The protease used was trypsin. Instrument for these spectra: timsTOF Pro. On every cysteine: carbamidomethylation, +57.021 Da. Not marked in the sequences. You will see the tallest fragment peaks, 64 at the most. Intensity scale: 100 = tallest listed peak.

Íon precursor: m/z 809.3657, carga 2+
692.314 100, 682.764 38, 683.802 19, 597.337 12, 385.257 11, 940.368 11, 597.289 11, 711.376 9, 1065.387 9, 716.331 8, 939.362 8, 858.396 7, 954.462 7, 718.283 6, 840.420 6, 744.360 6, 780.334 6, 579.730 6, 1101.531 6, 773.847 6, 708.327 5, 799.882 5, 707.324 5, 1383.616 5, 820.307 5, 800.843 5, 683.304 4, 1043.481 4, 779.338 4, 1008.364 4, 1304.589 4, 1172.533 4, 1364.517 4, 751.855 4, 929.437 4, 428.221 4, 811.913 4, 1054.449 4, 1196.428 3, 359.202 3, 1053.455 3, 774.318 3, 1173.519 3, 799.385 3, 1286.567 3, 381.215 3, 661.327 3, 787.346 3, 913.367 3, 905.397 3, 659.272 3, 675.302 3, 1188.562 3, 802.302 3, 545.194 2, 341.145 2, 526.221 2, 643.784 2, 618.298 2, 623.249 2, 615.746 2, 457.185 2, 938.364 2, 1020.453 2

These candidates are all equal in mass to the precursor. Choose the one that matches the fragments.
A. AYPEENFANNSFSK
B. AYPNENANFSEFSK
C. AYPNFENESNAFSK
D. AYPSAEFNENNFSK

Final answer: B, AYPNENANFSEFSK.

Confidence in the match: 99%
Explained peaks: 341.145 (PNE internal), 381.215 (y3), 597.289 (y5), 643.784 (y11^2), 683.304 (y12-18^2), 683.802 (y12-17^2), 692.314 (y12^2), 744.360 (y6), 773.847 (y13^2), 800.843 (p-17^2), 858.396 (y7), 929.437 (y8), 1043.481 (y9), 1172.533 (y10), 1286.567 (y11), 1383.616 (y12)